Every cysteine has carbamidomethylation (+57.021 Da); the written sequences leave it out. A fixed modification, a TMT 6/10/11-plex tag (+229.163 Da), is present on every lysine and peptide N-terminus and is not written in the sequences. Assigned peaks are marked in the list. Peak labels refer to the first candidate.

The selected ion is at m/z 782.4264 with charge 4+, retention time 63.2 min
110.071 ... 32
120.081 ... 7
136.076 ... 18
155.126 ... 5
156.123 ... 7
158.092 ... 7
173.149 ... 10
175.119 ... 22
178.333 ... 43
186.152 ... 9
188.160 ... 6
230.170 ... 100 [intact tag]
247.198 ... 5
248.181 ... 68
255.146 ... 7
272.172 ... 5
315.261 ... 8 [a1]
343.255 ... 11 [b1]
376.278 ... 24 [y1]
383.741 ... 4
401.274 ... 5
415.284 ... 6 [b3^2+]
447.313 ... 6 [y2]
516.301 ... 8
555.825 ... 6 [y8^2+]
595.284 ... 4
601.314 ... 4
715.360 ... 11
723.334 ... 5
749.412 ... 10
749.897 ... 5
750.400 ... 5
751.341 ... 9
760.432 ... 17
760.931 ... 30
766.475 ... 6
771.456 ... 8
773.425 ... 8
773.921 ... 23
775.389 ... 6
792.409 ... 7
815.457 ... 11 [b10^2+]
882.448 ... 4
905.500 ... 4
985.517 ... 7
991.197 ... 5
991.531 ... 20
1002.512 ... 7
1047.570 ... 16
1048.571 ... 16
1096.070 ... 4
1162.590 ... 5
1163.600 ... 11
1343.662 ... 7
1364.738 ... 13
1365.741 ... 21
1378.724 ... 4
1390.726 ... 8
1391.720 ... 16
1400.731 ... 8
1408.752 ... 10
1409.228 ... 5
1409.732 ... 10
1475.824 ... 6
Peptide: IKEVTERAEDEEEINAELTAK plus a sodium ion in place of a proton (+21.982 Da), site not determined
Estimated confidence: 40%

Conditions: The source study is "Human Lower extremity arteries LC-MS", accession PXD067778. The sample was obtained from Homo sapiens. The study screens proteins in lower extremity arteries from patients with type 2 diabetes and from non-diabetic controls to find therapeutic targets for diabetic vascular complications. Three diabetic and three control artery samples, obtained at amputation, were labelled with a 6-plex TMT and measured together in repeated injections. Conditions of this sample: material: lower extremity artery. The sample was digested using trypsin. The fragmentation method was HCD, and the measurements were made on TripleTOF 5600.